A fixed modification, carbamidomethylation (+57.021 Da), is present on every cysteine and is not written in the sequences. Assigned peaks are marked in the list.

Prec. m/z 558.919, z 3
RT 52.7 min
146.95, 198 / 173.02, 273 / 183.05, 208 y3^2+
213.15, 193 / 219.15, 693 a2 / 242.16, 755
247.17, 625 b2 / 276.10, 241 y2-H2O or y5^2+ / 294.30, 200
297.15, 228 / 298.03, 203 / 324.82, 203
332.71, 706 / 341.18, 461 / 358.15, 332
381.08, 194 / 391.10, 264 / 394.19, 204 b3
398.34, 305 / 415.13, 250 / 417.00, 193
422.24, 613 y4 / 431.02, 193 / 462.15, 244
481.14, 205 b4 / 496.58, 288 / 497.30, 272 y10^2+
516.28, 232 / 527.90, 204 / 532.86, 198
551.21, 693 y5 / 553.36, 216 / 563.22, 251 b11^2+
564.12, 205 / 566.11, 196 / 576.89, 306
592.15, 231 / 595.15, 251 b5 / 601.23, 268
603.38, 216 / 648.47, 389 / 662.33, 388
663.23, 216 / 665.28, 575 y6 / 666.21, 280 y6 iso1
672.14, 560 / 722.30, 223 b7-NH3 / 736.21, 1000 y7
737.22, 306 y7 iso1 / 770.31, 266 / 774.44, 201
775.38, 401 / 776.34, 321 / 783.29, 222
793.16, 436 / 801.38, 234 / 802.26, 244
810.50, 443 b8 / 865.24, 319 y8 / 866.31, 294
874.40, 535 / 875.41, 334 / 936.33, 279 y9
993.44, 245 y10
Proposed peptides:
- VFFSNSGAEANEGAM(+15.99)K, 99%
Modified residues: oxidation on M15 | Monoisotopic mass: 1673.7355 Da | Intensity explained: 38% | Observed mass: 1673.735 Da | Order not fixed by the main ion series: V1-F2, A14-K16

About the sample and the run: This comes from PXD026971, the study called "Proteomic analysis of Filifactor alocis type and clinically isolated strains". The biological source of the sample is Filifactor alocis. Conditions of this sample: material: cells; medium: fastidious anaerobe agar; time: 3 days; extract: tryptic digest (PreOmics iST). The peptides result from digestion with trypsin. These are HCD spectra acquired on Orbitrap Fusion. Low-resolution MS/MS; allow 0.5 m/z on fragment masses.